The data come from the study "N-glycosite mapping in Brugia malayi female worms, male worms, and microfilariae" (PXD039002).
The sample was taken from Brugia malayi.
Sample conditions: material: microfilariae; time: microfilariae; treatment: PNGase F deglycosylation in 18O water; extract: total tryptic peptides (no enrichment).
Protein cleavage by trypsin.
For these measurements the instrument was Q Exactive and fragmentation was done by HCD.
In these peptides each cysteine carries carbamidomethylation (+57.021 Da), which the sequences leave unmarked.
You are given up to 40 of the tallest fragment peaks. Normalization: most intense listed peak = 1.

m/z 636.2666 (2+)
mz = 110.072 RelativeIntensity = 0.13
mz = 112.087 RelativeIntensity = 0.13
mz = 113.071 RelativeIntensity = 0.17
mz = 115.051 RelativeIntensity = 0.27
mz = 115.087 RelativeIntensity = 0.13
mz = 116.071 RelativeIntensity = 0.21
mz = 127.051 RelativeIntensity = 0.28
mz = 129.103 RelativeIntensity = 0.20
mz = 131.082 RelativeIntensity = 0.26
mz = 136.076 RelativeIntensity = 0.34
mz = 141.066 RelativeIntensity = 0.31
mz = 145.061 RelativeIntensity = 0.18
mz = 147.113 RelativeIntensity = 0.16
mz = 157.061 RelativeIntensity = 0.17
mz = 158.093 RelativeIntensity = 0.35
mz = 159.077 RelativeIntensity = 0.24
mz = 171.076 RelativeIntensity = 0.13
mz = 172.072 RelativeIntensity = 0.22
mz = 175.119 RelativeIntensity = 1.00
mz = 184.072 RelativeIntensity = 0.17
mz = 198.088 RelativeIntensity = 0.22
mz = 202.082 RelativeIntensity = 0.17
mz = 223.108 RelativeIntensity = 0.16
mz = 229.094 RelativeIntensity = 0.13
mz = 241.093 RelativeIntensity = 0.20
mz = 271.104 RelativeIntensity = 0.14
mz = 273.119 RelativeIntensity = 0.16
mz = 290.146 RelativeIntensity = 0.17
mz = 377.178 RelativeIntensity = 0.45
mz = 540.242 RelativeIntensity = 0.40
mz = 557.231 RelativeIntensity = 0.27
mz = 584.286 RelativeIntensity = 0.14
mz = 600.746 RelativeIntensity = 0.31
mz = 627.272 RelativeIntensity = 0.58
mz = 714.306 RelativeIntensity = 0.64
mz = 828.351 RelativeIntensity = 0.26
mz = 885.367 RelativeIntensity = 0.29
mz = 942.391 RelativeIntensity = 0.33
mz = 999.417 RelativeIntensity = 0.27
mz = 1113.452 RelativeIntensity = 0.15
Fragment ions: y(1) 175.119, y(2) 290.146, y(3) 377.178, y(4) 540.242, y(5) 627.272, y(6) 714.306, y(7) 828.351, y(8) 885.367, y(9) 942.391, y(10) 999.417, y(12) 1113.452, y(12)(2+) 557.231, y(13)(2+) 600.746, b(2) 159.077, b(4) 273.119, y(1)-NH3 158.093, b(2)-H2O 141.066, b(3)-H2O 198.088, a(2) 131.082, int. GG 115.051, int. SG-H2O 127.051, int. SG 145.061, int. GN 172.072, int. NS-H2O 184.072, int. NS 202.082, int. GGN 229.094, imm. R-NH3 112.087, imm. Y 136.076
Proposed peptides:
1. ASGGGGGNSSYSDR: confident, 99%
Formula: C48H74N18O23
Monoisotopic mass: 1270.5174 Da
Protein: Serrate RNA effector molecule homolog (Bm3078, A0A4E9F7N9)
Location: 692-705